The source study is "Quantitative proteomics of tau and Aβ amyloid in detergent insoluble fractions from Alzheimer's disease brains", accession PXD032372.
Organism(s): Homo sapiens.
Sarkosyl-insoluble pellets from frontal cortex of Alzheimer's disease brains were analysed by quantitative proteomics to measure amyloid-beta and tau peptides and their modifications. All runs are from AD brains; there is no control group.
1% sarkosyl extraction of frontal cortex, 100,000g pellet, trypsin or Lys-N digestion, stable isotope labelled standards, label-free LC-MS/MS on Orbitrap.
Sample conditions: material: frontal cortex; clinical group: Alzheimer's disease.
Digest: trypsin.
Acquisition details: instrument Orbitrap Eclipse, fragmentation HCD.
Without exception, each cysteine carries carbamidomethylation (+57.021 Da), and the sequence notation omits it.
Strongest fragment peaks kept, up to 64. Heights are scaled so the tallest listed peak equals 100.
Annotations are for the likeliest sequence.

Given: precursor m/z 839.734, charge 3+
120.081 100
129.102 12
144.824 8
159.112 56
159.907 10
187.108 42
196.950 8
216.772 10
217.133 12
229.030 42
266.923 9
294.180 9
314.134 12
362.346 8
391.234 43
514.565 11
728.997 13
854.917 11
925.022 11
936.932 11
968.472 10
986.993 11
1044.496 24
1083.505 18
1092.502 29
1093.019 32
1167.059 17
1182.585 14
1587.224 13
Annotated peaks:
294.180 → y2
391.234 → y3
968.472 → y8
1083.505 → y9
1182.585 → y10
1092.502 → y18^2
187.108 → b2
129.102 → y1-18
159.112 → a2
314.134 → internal PDT
120.081 → F immonium
Possible identities:
- SVFPDTYFSYKVDEEFATPFK (90%)
PTMs: none | Formula: C121H165N23O36 | Calculated mass: 2516.1788 Da | Intensity explained: 57% | Bonds covered: 7 of 20 | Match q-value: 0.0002 | Protein match: Ankyrin-3 (ANK3, Q12955) | Protein positions: 3513-3533 | Organism: Homo sapiens | Observed mass: 2516.180 Da | Residues whose order the peaks leave open: S1-V2, P4-K11, E14-T18, F20-K21